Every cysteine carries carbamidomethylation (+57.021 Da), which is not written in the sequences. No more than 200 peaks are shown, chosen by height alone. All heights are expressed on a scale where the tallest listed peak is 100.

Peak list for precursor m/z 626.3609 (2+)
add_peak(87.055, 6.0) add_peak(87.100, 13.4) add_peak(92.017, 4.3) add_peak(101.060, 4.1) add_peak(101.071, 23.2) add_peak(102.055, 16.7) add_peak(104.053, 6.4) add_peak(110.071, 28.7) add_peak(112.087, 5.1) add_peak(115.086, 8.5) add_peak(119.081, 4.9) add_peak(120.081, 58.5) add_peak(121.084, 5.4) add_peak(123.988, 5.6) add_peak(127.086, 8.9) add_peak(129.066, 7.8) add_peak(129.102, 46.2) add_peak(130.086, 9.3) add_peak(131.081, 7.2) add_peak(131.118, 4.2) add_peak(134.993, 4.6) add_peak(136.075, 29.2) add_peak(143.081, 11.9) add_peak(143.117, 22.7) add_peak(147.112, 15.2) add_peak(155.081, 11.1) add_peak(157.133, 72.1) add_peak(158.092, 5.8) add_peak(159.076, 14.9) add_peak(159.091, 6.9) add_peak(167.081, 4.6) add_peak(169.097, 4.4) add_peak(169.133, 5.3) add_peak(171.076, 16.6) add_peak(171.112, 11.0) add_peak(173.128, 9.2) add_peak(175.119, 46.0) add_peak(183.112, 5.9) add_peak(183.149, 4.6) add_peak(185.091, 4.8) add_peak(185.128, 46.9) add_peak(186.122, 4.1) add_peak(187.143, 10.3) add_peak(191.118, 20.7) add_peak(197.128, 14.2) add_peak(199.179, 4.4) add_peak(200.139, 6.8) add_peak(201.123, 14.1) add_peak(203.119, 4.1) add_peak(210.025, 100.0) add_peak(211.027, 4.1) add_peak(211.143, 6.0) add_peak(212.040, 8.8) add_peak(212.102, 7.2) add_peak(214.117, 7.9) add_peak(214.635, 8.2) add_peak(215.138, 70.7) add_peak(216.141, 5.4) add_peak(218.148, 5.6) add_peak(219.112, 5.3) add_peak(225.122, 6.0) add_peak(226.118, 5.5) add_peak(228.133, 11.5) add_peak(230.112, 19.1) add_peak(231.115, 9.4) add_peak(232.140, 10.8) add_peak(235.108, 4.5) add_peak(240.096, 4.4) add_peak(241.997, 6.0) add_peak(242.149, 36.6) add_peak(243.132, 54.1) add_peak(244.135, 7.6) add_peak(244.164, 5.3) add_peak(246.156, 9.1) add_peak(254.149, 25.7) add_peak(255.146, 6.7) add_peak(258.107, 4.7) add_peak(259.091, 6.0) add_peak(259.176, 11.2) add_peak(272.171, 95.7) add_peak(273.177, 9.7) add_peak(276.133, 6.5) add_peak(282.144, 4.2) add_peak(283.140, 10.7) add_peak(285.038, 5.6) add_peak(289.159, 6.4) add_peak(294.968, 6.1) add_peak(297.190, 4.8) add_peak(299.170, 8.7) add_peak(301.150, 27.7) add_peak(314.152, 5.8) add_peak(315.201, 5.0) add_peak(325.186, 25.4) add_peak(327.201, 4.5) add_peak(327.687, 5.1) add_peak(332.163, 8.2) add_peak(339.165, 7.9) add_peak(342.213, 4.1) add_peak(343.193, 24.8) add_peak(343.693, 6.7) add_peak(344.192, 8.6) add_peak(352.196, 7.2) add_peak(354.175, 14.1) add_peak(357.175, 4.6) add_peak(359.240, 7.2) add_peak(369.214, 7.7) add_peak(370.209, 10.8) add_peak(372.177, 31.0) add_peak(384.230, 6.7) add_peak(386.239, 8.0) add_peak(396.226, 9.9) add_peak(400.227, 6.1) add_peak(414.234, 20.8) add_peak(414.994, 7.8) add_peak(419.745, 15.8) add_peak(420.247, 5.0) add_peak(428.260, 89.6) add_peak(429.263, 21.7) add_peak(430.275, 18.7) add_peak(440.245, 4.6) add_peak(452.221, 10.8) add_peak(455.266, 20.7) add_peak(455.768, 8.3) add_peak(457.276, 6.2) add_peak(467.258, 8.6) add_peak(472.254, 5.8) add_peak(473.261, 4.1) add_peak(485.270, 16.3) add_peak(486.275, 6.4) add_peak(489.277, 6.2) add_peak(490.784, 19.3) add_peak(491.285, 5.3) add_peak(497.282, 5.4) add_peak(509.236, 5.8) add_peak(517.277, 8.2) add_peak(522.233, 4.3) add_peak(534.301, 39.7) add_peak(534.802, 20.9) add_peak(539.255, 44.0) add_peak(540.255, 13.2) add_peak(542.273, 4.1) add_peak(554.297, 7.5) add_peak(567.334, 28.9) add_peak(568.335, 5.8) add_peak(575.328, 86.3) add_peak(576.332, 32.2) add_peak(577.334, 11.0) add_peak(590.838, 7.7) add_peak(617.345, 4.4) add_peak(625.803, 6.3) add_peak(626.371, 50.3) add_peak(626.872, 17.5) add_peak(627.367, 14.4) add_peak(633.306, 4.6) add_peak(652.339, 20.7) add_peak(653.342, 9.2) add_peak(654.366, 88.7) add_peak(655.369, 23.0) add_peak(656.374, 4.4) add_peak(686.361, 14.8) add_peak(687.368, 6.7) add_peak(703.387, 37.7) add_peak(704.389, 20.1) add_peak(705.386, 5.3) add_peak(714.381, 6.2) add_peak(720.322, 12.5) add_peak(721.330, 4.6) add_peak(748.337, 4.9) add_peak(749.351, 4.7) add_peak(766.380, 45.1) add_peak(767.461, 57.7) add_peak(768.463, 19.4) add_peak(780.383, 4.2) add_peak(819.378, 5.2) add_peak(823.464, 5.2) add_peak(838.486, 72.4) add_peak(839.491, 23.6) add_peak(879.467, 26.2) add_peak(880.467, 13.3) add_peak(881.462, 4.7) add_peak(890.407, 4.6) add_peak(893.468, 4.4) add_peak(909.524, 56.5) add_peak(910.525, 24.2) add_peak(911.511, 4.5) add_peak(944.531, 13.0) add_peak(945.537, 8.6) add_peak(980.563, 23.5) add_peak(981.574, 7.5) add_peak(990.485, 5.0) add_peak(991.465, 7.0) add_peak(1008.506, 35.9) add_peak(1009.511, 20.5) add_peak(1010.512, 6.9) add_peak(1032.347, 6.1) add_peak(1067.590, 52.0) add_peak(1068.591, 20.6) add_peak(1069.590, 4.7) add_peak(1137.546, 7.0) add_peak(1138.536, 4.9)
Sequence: ALSAAAISHAIAR, high
Modified residues: none; Molecular formula: C54H94N18O16; Calculated monoisotopic mass: 1250.7095 Da; Precursor mass error: -1.8 ppm; Matched intensity: 34%; Backbone bonds with an ion: 12 of 12; Protein match: Protein Wnt-11 (WNT11, O96014); Protein positions: 116-128; Measured neutral mass: 1250.707 Da; Order not shown by the fragments: none
Peak labels:
y1: 175.12
y2: 246.16
y3: 359.24
y4: 430.28
y5: 567.33
y6: 654.37
y6²⁺: 327.69
y7²⁺: 384.23
y8: 838.49
y8²⁺: 419.75
y9: 909.52
y9²⁺: 455.27
y10: 980.56
y10²⁺: 490.78
y11: 1067.59
y11²⁺: 534.30
y12²⁺: 590.84
b2: 185.13
b4: 343.19
b5: 414.23
b6: 485.27
y1-NH3: 158.09
y3-NH3: 342.21
b3-H2O: 254.15
b4-H2O: 325.19
b5-H2O: 396.23
b6-H2O: 467.26
a2: 157.13
a3: 244.16
a4: 315.20
a5: 386.24
a6: 457.28
internal SAA-H2O: 212.10
internal AAA: 214.12
internal SAA: 230.11
internal SAAA: 301.15
internal AAAI: 327.20
imm. H: 110.07
imm. R-NH3: 112.09
y8²⁺ iso1: 420.25
y9²⁺ iso1: 455.77
b6 iso1: 486.28
y10²⁺ iso1: 491.29
y11²⁺ iso1: 534.80
y5 iso1: 568.34
y6 iso1: 655.37
y6 iso2: 656.37
y8 iso1: 839.49
y9 iso1: 910.53
y10 iso1: 981.57
y11 iso1: 1068.59
y11 iso2: 1069.59

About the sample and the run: Sample source (organism): Homo sapiens. Fragmentation was carried out by HCD.